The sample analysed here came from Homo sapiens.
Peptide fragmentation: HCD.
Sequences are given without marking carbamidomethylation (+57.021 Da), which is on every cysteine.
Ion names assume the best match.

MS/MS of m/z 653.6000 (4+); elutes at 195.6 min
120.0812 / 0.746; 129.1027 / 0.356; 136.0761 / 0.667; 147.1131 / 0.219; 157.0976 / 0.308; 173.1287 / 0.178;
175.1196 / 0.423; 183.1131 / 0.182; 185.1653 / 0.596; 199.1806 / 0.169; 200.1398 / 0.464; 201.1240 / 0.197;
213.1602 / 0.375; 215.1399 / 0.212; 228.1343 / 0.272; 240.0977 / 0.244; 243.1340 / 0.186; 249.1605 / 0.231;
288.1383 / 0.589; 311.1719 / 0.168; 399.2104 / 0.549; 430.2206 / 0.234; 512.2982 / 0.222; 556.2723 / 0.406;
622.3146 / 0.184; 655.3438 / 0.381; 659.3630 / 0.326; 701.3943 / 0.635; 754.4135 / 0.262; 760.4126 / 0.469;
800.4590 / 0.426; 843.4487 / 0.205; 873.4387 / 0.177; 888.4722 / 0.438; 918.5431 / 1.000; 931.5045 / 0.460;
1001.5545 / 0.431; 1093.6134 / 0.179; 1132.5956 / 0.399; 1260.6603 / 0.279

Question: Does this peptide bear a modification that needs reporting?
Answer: No, none.

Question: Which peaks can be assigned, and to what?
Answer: 120.0812 (imm(F)); 185.1653 (int. VL-CO); 399.2104 (y3); 760.4126 (y6); 200.1398 (a2); 888.4722 (y7); 1001.5545 (y8); 175.1196 (y1); 556.2723 (b5); 1132.5956 (y9); 655.3438 (b6); 213.1602 (int. VL); 659.3630 (y5); 1260.6603 (y10); 228.1343 (b2); 754.4135 (b7); 512.2982 (y4); 215.1399 (int. LE-CO); 201.1240 (int. IS); 243.1340 (int. LE); 622.3146 (y10-NH3(2+)); 183.1131 (int. IS-H2O); 173.1287 (int. IS-CO)

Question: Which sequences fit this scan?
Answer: NLEQAVVLEQNLQMLQTFISHR (highly likely, 90%)

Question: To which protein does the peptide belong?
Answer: E3 ubiquitin-protein ligase UBR5 (UBR5, O95071), residues 894 to 915.

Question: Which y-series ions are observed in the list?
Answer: y1, y3, y4, y5, y6, y7, y8, y9 and y10.

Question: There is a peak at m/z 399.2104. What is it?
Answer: The signal at m/z 399.2104 corresponds to y3, namely the last 3 residues (SHR), charge 1+.